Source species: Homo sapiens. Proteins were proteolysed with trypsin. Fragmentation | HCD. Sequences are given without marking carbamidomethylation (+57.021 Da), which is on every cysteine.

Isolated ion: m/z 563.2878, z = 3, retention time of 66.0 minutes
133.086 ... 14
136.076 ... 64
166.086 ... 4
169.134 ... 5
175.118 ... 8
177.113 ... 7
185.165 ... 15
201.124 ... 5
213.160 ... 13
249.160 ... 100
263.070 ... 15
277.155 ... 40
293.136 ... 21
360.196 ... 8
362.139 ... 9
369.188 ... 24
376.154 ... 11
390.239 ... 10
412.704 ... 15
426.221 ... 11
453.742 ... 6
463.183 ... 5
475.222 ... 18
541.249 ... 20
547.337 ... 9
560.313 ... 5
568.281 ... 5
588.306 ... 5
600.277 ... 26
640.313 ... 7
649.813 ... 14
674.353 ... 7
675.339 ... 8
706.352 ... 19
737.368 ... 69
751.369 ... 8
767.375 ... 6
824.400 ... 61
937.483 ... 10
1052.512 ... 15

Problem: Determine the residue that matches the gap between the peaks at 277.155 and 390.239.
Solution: The gap is 113.084, which matches leucine or isoleucine (L/I), residue mass 113.084.

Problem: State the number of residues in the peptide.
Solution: Residues: 14.

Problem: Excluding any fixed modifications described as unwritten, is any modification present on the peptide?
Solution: Reportable modification: yes; oxidation on M5.

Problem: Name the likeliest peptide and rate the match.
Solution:
  YILVM(+15.99)DISPVDNHR (almost certain, 99%)

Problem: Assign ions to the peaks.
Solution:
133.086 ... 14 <n/a>
136.076 ... 64 <immonium Y>
166.086 ... 4 <n/a>
169.134 ... 5 <n/a>
175.118 ... 8 <y1>
177.113 ... 7 <n/a>
185.165 ... 15 <internal LV-28>
201.124 ... 5 <internal IS>
213.160 ... 13 <internal LV>
249.160 ... 100 <a2>
263.070 ... 15 <internal M(+15.99)D>
277.155 ... 40 <b2>
293.136 ... 21 <n/a>
360.196 ... 8 <internal LVM(+15.99)>
362.139 ... 9 <internal VM(+15.99)D>
369.188 ... 24 <y6^2+>
376.154 ... 11 <internal M(+15.99)DI>
390.239 ... 10 <b3>
412.704 ... 15 <y7^2+>
426.221 ... 11 <y3>
453.742 ... 6 <n/a>
463.183 ... 5 <internal M(+15.99)DIS>
475.222 ... 18 <internal LVM(+15.99)D>
541.249 ... 20 <y4>
547.337 ... 9 <n/a>
560.313 ... 5 <n/a>
568.281 ... 5 <y10-64^2+>
588.306 ... 5 <n/a>
600.277 ... 26 <y10^2+>
640.313 ... 7 <y5>
649.813 ... 14 <y11^2+>
674.353 ... 7 <y12-64^2+>
675.339 ... 8 <n/a>
706.352 ... 19 <y12^2+>
737.368 ... 69 <y6>
751.369 ... 8 <b6>
767.375 ... 6 <n/a>
824.400 ... 61 <y7>
937.483 ... 10 <y8>
1052.512 ... 15 <y9>

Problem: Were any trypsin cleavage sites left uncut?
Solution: No missed cleavages.

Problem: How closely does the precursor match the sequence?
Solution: m/z (calc) = 563.2873; error = +1.0 ppm.

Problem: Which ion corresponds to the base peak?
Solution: At m/z 249.160: a2, corresponding to the first 2 residues (YI), charge 1+, minus CO.

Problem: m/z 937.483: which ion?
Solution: The peak at m/z 937.483 is assigned to y8, which represents the last 8 residues (ISPVDNHR), charge 1+.